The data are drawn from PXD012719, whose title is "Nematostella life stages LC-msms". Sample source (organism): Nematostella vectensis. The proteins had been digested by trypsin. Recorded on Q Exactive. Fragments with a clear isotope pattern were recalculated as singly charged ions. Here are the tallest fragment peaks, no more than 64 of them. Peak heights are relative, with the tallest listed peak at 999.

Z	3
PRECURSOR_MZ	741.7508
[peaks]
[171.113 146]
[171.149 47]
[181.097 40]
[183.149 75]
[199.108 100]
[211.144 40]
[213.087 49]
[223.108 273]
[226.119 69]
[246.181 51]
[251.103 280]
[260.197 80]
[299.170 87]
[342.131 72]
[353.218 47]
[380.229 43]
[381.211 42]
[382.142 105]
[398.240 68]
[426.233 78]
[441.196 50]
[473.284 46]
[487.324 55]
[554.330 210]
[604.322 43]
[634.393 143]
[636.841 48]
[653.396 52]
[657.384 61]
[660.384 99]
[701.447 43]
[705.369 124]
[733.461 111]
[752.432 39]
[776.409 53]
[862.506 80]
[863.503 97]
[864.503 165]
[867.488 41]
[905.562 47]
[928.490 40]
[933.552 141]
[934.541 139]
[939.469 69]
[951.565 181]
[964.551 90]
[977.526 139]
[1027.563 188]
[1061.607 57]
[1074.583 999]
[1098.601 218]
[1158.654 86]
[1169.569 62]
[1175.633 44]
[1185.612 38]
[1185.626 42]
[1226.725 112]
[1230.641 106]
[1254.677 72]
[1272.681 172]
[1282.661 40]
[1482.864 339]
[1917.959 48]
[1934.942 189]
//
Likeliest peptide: QGLVKPISGAPTPDEVFLQVK, confident
Intensity explained: 43%
Protein: UMP-CMP kinase (NEMVEDRAFT_v1g233285, A7SJH0)
Location: 167-187
Protein's organism: Nematostella vectensis
Assigned peaks: 226.119 is internal-GAP, 246.181 is y2, 299.170 is b3, 342.131 is internal-PDE, 380.229 is b4-H2O, 381.211 is b4-NH3, 398.240 is b4, 426.233 is internal-PISGA, 441.196 is internal-PDEV, 487.324 is y4, 634.393 is y5, 636.841 is y11++, 733.461 is y6, 862.506 is y7, 863.503 is b9-NH3, 933.552 is b10-H2O, 934.541 is b10-NH3, 951.565 is b10, 977.526 is y8, 1074.583 is y9, 1175.633 is y10, 1254.677 is y11-H2O, 1272.681 is y11